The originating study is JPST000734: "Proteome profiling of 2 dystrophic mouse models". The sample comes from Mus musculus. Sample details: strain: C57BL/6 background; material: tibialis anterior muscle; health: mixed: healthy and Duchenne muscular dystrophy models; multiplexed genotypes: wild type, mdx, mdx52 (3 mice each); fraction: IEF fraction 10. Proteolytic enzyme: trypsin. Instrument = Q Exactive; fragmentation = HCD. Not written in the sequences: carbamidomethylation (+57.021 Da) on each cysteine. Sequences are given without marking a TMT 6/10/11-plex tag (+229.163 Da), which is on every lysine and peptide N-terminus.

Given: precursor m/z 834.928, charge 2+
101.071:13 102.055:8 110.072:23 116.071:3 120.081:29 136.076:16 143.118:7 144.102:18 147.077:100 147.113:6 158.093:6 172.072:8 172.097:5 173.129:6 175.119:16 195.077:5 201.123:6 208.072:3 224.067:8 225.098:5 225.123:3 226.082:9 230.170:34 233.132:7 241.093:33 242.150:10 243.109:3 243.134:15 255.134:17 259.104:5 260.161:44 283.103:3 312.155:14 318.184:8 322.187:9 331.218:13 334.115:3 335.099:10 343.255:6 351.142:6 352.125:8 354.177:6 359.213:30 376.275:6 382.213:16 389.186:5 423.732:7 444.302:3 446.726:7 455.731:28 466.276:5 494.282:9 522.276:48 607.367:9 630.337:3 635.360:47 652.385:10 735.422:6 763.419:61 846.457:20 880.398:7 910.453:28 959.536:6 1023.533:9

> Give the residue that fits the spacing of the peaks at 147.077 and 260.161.
Spacing 113.084 -> leucine or isoleucine (L/I), residue mass 113.084.

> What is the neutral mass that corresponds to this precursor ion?
1667.841 Da; that is (m/z − 1.00728) times 2.

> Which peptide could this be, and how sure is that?
EYLQM(ox)LQNGSLQ
Conf.: near certain

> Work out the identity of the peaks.
147.077 y1, 763.419 b4, 522.276 b2, 635.360 b3, 260.161 y2, 230.170 cleaved tag, 241.093 internal NGS-H2O, 359.213 b1, 910.453 b5, 846.457 b5-CH4SO, 136.076 imm(Y), 243.134 y2-NH3, 101.071 imm(Q), 331.218 a1, 242.150 y2-H2O, 607.367 a3, 494.282 a2, 1023.533 b6, 172.072 internal NG, 102.055 imm(E), 959.536 b6-CH4SO, 201.123 internal SL, 735.422 a4, 173.129 internal SL-CO, 259.104 internal NGS, 389.186 internal LQM(ox), 243.109 internal QN

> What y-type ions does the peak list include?
y1 and y2.

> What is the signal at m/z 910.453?
That peak, m/z 910.453, is b5: the first 5 residues (EYLQM), charge 1+.